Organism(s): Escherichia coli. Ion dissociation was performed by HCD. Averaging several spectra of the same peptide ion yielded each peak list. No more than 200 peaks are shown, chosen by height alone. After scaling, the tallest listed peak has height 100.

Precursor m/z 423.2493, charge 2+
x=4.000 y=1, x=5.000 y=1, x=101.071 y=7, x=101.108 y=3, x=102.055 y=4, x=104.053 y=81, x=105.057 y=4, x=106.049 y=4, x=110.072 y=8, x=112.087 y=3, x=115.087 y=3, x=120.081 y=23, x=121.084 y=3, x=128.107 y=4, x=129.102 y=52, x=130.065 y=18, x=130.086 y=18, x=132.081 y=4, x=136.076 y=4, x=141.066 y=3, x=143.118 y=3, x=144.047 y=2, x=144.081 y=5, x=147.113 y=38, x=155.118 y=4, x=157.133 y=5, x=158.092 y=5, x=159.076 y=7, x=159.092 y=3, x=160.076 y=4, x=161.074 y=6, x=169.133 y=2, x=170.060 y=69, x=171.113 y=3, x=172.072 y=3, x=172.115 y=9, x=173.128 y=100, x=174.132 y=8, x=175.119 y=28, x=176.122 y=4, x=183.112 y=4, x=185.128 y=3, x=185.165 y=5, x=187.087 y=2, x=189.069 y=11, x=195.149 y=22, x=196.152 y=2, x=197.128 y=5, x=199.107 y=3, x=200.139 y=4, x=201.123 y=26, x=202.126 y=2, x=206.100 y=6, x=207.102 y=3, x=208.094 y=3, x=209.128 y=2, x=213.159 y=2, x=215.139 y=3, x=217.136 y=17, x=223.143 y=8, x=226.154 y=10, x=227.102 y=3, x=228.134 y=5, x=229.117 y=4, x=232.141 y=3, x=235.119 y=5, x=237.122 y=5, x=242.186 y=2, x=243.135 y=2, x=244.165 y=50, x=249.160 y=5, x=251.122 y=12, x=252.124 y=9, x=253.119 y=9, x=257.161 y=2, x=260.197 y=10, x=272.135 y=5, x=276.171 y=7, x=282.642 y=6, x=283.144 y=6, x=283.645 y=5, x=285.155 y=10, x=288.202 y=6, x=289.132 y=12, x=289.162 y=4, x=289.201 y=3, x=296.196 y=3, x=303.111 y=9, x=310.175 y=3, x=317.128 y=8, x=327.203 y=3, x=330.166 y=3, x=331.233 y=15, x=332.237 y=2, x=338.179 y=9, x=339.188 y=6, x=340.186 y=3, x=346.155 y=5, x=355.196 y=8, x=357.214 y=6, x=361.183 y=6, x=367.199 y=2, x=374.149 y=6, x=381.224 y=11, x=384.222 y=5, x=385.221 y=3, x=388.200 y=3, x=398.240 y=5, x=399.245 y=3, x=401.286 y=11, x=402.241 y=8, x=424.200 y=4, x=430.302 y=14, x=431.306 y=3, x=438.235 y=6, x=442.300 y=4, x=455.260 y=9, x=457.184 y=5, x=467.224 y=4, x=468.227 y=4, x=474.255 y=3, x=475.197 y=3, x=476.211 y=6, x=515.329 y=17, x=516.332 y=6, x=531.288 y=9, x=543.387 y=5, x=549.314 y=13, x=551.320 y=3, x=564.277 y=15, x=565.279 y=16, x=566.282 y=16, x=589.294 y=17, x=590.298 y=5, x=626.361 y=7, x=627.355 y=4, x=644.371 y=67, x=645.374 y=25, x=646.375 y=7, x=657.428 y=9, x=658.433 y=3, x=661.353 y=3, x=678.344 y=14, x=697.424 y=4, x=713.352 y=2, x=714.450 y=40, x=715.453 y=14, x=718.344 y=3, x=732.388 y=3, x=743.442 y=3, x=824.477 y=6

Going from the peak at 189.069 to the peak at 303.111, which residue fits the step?
The spacing of 114.042 matches asparagine (N), whose residue mass is 114.043.

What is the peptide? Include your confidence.
MGNIVAIK - firm

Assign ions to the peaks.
{"147.113": "y1", "260.197": "y2", "331.233": "y3", "430.302": "y4", "543.387": "y5", "657.428": "y6", "714.450": "y7", "189.069": "b2", "303.111": "b3", "129.102": "y1-H2O", "130.086": "y1-NH3", "242.186": "y2-H2O", "697.424": "y7-NH3", "161.074": "a2", "285.155": "int GNI", "327.203": "int NIV", "384.222": "int GNIV", "398.240": "int NIVA", "101.108": "imm. K", "104.053": "imm. M", "105.057": "imm. M isotope", "332.237": "y3 isotope", "431.306": "y4 isotope", "658.433": "y6 isotope", "715.453": "y7 isotope"}

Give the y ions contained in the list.
y1, y2, y3, y4, y5, y6 and y7.

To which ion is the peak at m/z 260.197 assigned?
What appears at m/z 260.197 is y2, namely the last 2 residues (IK), charge 1+.